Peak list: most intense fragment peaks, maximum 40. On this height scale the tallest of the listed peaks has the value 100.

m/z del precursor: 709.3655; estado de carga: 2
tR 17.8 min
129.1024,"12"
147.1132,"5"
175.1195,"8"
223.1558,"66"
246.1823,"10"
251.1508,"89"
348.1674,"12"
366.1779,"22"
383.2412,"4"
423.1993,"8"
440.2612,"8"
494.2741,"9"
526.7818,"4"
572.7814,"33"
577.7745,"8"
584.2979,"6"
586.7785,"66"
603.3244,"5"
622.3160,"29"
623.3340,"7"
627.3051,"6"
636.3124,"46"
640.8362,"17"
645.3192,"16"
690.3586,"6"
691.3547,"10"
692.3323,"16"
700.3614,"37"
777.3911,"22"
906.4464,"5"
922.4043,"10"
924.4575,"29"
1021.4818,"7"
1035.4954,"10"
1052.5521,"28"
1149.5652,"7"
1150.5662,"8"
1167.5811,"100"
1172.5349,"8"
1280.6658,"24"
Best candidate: HLDKFSSYH(+57.02)VK - low, 60%
Observed mass: 1416.716 Da
Ion assignments:
mz,ion
129.1024,y1-H2O
147.1132,y1
223.1558,a2
246.1823,y2
251.1508,b2
348.1674,b3-H2O
366.1779,b3
440.2612,y3
494.2741,b4
526.7818,y8^2
577.7745,b9-H2O^2
584.2979,y9^2
586.7785,b9^2
603.3244,y4
623.3340,b5-H2O
627.3051,b10-H2O^2
636.3124,b10^2
640.8362,y10^2
690.3586,y5
700.3614,precursor-H2O^2
777.3911,y6
906.4464,y7-H2O
924.4575,y7
1052.5521,y8
1149.5652,y9-H2O
1150.5662,y9-H2O+i
1167.5811,y9
1280.6658,y10

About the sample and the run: The sample was taken from Homo sapiens. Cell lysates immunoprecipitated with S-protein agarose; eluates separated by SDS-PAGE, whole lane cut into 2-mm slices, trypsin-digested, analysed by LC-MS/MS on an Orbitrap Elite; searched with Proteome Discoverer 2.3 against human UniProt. The sample: strain: HEK293A; material: cell lysate immunoprecipitate; extract: S-protein agarose pull-down, SDS-PAGE gel slices, trypsin digest. The protein sample was treated with trypsin for digestion. Instrument: LTQ Orbitrap Elite; fragmentation: HCD.